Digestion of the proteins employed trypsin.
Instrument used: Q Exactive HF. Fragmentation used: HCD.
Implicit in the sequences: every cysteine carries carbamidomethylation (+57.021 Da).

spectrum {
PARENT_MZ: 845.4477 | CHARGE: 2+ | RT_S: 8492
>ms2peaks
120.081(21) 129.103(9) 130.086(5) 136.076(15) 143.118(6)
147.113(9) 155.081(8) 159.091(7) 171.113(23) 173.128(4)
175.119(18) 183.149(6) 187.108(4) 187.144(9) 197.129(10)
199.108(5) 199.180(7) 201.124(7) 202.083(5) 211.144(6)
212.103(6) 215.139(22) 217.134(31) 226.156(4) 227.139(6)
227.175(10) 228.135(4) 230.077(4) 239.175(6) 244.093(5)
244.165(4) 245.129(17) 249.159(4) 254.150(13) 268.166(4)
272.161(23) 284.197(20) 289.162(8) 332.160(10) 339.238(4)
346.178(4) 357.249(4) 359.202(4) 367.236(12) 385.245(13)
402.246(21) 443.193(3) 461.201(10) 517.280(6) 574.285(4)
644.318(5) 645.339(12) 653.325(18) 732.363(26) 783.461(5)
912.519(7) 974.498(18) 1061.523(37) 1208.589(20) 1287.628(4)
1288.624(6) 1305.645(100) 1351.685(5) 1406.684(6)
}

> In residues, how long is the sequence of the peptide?
15 residues long.

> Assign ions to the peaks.
y1 = 175.119 | y2 = 289.162 | y3 = 402.246 | y6 = 732.363 | y8 = 974.498 | y9 = 1061.523 | y10 = 1208.589 | y11 = 1305.645 | y11(2+) = 653.325 | y12 = 1406.684 | b2 = 171.113 | b3 = 284.197 | b4 = 385.245 | y11-18 = 1287.628 | y11-18(2+) = 644.318 | b4-18 = 367.236 | a2 = 143.118 | a4 = 357.249 | LS-28 internal = 173.128 | LT-28 internal = 187.144 | LT-18 internal = 197.129 | TP internal = 199.108 | LS internal = 201.124 | LT internal = 215.139 | PF-28 internal = 217.134 | IN internal = 228.135 | QD internal = 244.093 | PF internal = 245.129 | GLT-18 internal = 254.150 | GLT internal = 272.161 | PFS internal = 332.160 | TPF internal = 346.178 | PFSE internal = 461.201 | PFSEL internal = 574.285 | imm(F) = 120.081 | y11-18 isotope = 1288.624

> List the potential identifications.
1. LGLTPFSELSQDINR (99%)

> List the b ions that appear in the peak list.
b2, b3 and b4.